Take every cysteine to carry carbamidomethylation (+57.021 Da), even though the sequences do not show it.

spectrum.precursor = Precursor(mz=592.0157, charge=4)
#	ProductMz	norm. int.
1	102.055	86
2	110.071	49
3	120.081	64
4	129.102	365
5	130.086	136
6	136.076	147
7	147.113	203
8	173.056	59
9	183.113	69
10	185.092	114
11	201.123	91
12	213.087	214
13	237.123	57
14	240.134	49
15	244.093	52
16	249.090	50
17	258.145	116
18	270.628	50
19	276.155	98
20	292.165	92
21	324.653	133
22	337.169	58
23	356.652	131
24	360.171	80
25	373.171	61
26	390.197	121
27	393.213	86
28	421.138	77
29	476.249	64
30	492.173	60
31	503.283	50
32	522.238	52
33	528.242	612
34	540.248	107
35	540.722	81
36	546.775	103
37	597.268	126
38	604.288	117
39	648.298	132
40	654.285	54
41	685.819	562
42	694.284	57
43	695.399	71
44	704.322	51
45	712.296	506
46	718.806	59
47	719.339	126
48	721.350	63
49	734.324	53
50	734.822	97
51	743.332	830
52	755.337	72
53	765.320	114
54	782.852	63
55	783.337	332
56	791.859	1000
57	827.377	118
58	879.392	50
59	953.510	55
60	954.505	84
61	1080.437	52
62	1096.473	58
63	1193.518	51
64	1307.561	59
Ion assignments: y12(2+) 791.859, y11(2+) 743.332, y12(3+) 528.242, y10(2+) 685.819, b6 712.296, y1-H2O 129.102, b7 783.337, int PD 213.087, y1 147.113, immonium Y 136.076, y1-NH3 130.086, b6-CH4SO 648.298, b6(2+) 356.652, b5 597.268, b7-CH4SO 719.339, y3 390.197, y13(2+) 827.377, y9(2+) 604.288, y2-H2O 258.145, b7-H2O 765.320, int PD-CO 185.092, b4 540.248, y8(2+) 546.775, y2 276.155, y11-NH3(2+) 734.822, b2 292.165, immonium E 102.055, b3 393.213, int TM(+15.99)GD 421.138, a7 755.337, b4-CH4SO 476.249, y5 721.350, y12-H2O(2+) 782.852, y3-NH3 373.171, int GD 173.056, b6-H2O 694.284, y11-H2O(2+) 734.324, b4-H2O 522.238, int NE 244.093, y5-NH3 704.322, y4 503.283, int TM(+15.99) 249.090, b4(2+) 270.628
Top hit: KYTM(+15.99)GDAPDYDRSQW(+31.99)LNEK - highly likely, 90%
Modified residues: oxidation on M4 and dioxidation on W15 | Chemical formula: C101H149N27O37S | Monoisotopic mass: 2364.0328 Da | Error: +0.4 ppm | Intensity explained: 85% | Bonds covered: 15 of 18

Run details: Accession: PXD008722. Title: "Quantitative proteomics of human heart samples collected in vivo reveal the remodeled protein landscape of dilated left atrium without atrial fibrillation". Sample organism: Homo sapiens. Tissue homogenized, TCA precipitated, reduced/alkylated, Lys-C/trypsin in-solution digest, C18 SepPak desalting, high-pH reversed-phase prefractionation into 12 fractions; nano-LC C18 1 h gradient, Q Exactive HF, positive ESI, data-dependent Top12 HCD. The sample: material: right atrium biopsy; clinical group: mitral valve regurgitation; fraction: 8. Protease used: trypsin. Fragmentation type: HCD.